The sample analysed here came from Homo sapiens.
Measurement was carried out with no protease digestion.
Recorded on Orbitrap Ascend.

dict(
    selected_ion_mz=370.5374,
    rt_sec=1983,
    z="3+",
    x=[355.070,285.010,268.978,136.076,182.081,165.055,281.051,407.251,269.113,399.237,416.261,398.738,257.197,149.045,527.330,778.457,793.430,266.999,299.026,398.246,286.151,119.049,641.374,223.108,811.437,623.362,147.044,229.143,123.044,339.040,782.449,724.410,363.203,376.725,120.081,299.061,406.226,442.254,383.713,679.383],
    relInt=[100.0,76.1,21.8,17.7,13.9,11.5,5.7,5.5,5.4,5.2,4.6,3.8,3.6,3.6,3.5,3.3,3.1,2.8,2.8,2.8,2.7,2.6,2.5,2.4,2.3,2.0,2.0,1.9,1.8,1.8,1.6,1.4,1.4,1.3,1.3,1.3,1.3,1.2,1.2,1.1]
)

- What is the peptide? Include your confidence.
  RELKNTVSY
Estimated confidence: firm, 99%

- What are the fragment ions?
  immonium Y 136.076
y1 182.081
y2 269.113
b2 286.151
b6-NH3++ 363.203
b3 399.237
b4 527.330
b5-H2O 623.362
b5 641.374
b6-H2O 724.410

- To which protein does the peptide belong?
  NF-kappa-B inhibitor zeta (NFKBIZ, Q9BYH8), residues 153 to 161.

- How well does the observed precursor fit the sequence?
  That is an error of +2.4 ppm, since the calculated m/z is 370.5365.